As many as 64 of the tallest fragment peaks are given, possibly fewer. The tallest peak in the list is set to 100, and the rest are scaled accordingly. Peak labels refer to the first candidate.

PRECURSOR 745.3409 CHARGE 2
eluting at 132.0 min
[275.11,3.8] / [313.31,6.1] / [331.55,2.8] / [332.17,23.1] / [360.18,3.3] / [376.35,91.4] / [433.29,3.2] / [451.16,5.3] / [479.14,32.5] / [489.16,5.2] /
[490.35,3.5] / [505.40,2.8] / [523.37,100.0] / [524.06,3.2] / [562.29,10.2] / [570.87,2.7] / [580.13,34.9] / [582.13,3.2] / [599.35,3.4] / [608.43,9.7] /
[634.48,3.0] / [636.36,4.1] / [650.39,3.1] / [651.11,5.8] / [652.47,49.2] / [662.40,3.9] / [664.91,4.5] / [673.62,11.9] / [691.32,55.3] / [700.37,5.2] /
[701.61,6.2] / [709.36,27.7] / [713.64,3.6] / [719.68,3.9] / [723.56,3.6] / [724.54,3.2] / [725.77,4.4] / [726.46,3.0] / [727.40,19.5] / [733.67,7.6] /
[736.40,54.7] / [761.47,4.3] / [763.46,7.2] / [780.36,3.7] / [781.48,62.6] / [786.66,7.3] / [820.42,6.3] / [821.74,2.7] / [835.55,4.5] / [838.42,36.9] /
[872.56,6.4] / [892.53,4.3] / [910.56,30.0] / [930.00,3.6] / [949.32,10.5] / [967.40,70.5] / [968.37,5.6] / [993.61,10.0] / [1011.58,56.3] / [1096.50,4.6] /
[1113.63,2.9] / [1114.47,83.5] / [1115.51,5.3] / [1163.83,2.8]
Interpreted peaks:
376.35: y1
523.37: y2
652.47: y3
781.48: y4
562.29: b4
709.36: b5
838.42: b6
967.40: b7
1114.47: b8
505.40: y2-H2O
634.48: y3-H2O
763.46: y4-H2O
313.31: b2-NH3
691.32: b5-H2O
820.42: b6-H2O
949.32: b7-H2O
1096.50: b8-H2O
433.29: a3
736.40: precursor-H2O^2
968.37: b7 13C
1115.51: b8 13C
Shortlist:
* (+42.01)-MRMTM(+15.99)EEM(+15.99)K(+229.16): 65%
* (+42.01)-MRM(+15.99)TMEEM(+15.99)K(+229.16): 25%
The doubt is over which residue is modified.
Protein: Programmed cell death protein 10 (PDCD10, Q9BUL8) | Residues: 1-9 | Observed mass: 1488.667 Da

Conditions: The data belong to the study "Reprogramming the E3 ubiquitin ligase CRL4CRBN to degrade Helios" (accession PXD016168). Species: Homo sapiens. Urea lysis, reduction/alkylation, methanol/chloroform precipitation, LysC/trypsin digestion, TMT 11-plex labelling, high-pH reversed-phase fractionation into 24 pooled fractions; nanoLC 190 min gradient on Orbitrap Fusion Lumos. The digest was prepared with trypsin. Recorded with CID fragmentation (instrument: Orbitrap Fusion Lumos). MS2 resolution: low (0.5 m/z tolerance).